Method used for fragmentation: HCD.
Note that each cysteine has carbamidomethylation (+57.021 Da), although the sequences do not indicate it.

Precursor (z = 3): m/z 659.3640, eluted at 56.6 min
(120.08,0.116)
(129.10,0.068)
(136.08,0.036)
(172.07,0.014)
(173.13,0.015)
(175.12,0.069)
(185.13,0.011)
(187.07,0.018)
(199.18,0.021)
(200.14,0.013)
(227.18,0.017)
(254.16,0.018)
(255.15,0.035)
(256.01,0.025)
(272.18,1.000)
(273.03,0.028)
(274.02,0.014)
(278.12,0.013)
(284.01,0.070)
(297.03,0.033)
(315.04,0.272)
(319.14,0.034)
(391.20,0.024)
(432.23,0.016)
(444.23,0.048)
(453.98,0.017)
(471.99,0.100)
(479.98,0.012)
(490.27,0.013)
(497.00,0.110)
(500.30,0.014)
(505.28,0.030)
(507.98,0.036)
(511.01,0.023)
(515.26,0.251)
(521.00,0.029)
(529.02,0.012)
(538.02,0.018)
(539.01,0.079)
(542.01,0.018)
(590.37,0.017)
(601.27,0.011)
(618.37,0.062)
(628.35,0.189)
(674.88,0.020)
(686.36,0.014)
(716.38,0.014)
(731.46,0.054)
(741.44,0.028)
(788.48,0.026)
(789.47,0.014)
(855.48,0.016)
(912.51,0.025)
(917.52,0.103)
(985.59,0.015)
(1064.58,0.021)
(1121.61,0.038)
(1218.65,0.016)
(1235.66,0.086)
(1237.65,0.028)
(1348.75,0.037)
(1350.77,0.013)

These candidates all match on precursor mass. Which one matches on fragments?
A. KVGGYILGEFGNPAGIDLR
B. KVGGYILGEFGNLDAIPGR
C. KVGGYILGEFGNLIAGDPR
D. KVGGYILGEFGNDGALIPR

Option C, KVGGYILGEFGNLIAGDPR. The number of matched b and y ions is 9 for A, 12 for B, 14 for C and 10 for D.

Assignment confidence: 99%
Fragment annotation: Imm-F at 120.08, Imm-Y at 136.08, int. GN at 172.07, y1 at 175.12, int. IA at 185.13, int. GE at 187.07, int. IL-CO at 199.18, int. IL at 227.18, y2-H2O at 254.16, y2-NH3 at 255.15, y2 at 272.18, int. GGY at 278.12, int. FGN at 319.14, int. GGYI at 391.20, int. FGNL at 432.23, y4 at 444.23, b5 at 505.28, y5 at 515.26, a6 at 590.37, b6 at 618.37, y6 at 628.35, b13++ at 674.88, y7 at 741.44, b8 at 788.48, y8 at 855.48, y9 at 912.51, b9 at 917.52, b11 at 1121.61, b12 at 1235.66, b13 at 1348.75